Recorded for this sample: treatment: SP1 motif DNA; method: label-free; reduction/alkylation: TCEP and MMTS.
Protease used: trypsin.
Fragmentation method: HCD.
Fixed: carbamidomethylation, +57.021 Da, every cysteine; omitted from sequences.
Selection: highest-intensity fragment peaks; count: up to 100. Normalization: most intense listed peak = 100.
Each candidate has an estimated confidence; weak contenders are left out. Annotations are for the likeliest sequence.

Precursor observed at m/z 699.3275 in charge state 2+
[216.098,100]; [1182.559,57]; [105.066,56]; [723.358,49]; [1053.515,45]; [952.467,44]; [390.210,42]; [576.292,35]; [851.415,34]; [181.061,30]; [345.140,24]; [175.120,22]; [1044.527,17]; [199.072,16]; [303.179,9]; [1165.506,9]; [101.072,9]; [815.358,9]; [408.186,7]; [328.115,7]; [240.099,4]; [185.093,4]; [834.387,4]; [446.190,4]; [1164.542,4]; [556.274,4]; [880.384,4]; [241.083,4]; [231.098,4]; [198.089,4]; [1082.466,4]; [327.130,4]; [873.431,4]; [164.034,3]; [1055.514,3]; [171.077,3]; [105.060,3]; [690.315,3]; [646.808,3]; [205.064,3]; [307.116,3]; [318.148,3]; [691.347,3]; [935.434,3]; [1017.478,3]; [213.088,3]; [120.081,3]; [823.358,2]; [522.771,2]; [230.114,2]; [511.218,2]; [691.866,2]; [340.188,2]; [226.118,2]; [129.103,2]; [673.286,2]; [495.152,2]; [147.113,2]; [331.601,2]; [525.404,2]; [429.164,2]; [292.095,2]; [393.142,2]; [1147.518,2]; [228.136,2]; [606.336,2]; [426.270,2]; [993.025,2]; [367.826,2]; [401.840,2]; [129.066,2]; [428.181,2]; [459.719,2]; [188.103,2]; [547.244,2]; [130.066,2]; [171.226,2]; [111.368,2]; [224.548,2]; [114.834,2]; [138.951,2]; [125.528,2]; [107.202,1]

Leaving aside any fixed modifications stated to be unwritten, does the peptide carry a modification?
None.

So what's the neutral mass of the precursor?
Neutral mass: 1396.640 Da; formula: (m/z − 1.00728) × 2.

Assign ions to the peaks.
[(216.098, "b2+"), (1182.559, "y9+"), (723.358, "y5+"), (1053.515, "y8+"), (952.467, "y7+"), (390.210, "y3+"), (576.292, "y4+"), (851.415, "y6+"), (345.140, "b3+"), (175.120, "y1+"), (199.072, "b2-NH3+"), (303.179, "y2+"), (101.072, "immonium Q"), (328.115, "b3-NH3+"), (834.387, "y6-NH3+"), (446.190, "b4+"), (1164.542, "y9-H2O+"), (231.098, "int ET"), (198.089, "b2-H2O+"), (327.130, "b3-H2O+"), (646.808, "y10-H2O++"), (935.434, "y7-NH3+"), (213.088, "int ET-H2O"), (120.081, "immonium F"), (230.114, "int TQ"), (429.164, "b4-NH3+"), (428.181, "b4-H2O+"), (188.103, "a2+")]

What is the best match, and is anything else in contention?
SQETTQFWSQR 0.99

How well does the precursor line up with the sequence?
Taking 699.3258 as the calculated m/z, the error equals +2.4 ppm.

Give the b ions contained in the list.
b2, b3 and b4.

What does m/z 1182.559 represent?
mz=1182.559; ion=y9+; description=the last 9 residues (ETTQFWSQR), charge 1+